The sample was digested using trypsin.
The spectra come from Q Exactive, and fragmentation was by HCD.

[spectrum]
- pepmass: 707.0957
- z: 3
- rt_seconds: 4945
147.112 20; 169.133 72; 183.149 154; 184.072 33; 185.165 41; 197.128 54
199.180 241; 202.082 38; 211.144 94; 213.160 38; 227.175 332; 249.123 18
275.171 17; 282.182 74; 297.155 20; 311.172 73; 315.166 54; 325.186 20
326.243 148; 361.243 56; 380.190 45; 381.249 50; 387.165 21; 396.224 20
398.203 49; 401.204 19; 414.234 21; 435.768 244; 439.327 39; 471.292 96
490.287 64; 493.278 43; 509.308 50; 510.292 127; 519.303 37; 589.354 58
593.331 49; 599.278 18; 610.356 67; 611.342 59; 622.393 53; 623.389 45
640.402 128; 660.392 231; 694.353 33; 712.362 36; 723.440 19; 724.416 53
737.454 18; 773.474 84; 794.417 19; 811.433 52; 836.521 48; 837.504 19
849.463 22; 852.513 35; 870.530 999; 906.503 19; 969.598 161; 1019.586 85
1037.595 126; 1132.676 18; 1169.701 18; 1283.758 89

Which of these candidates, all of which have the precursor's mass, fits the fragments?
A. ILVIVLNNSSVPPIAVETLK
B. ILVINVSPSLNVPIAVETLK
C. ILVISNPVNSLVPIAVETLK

ILVISNPVNSLVPIAVETLK (C). Count of matched b and y ions: 11 for A, 14 for B and 18 for C.

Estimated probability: 99%
Peak labels:
147.112 y1
361.243 y3
490.287 y4
589.354 y5
660.392 y6
773.474 y7
870.530 y8
435.768 y8++
969.598 y9
1169.701 y11
1283.758 y12
227.175 b2
326.243 b3
439.327 b4
640.402 b6
737.454 b7
836.521 b8
1037.595 b10
852.513 y8-H2O
622.393 b6-H2O
1019.586 b10-H2O
1132.676 b11-H2O
199.180 a2
169.133 int. PV-CO
183.149 int. PI-CO
184.072 int. SN-H2O
185.165 int. LV-CO
197.128 int. PV
202.082 int. SN
211.144 int. PI
213.160 int. LV
282.182 int. PIA
297.155 int. ISN-H2O
311.172 int. NPV
315.166 int. ISN
381.249 int. VPIA
398.203 int. SNPV
401.204 int. AVET
414.234 int. VISN
510.292 int. PIAVE
610.356 int. PVNSLV
611.342 int. PIAVET